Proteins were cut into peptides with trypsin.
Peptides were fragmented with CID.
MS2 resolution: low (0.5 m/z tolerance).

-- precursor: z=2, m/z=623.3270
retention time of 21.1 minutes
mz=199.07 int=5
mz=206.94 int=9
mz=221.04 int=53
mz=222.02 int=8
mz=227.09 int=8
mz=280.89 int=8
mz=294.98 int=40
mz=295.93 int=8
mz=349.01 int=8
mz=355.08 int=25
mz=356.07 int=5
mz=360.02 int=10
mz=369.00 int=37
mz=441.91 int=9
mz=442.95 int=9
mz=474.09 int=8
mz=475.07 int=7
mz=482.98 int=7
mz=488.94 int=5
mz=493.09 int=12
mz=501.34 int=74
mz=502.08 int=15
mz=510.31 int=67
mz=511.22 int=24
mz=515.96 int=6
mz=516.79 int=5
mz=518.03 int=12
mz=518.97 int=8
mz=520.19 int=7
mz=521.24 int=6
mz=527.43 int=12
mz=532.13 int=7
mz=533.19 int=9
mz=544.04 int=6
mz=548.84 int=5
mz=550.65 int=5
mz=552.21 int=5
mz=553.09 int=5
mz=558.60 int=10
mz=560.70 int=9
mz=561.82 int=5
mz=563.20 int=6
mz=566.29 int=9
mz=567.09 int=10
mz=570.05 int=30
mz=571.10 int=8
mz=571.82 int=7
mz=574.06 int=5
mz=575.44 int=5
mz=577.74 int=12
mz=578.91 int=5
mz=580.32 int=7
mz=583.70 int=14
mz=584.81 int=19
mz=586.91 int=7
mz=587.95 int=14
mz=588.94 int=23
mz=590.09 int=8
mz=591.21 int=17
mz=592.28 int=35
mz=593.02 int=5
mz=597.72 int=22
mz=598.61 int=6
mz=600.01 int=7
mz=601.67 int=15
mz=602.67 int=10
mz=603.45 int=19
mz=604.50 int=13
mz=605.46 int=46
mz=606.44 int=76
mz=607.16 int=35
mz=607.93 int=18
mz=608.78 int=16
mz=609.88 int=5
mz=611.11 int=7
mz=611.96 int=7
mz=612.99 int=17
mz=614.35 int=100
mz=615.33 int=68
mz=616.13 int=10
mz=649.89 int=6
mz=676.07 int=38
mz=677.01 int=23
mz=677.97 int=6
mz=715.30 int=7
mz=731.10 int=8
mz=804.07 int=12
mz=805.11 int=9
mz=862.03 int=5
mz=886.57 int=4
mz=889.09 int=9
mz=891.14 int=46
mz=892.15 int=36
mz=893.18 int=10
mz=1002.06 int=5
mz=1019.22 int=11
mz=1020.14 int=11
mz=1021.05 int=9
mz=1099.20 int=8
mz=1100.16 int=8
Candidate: LLQSQSDNNVK (firm, 99%)
Modified residues: none
Formula: C51H88N16O20
Calculated mass: 1244.6361 Da
Precursor mass error: +2.7 ppm
Explained intensity: 29%
Backbone bonds with an ion: 8 of 10
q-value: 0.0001
Order not shown by the fragments: N9-V10
Peak labels:
y3+ +NVK	360.02
y4+ +N	474.09
y5+ +D	588.94
y5++	294.98
y6+ +S	676.07
y7+ +Q	804.07
y8+ +S	891.14
y9+ +Q	1019.22
y9++	510.31
b2+ +LL	227.09
b3+ +Q	355.08
b4+ +S	441.91
b5+ +Q	570.05
b10+	1099.20
b5-NH3+	553.09
a2+	199.07
prec-H2O++	614.35
b3+ isotope	356.07
y5+ isotope	590.09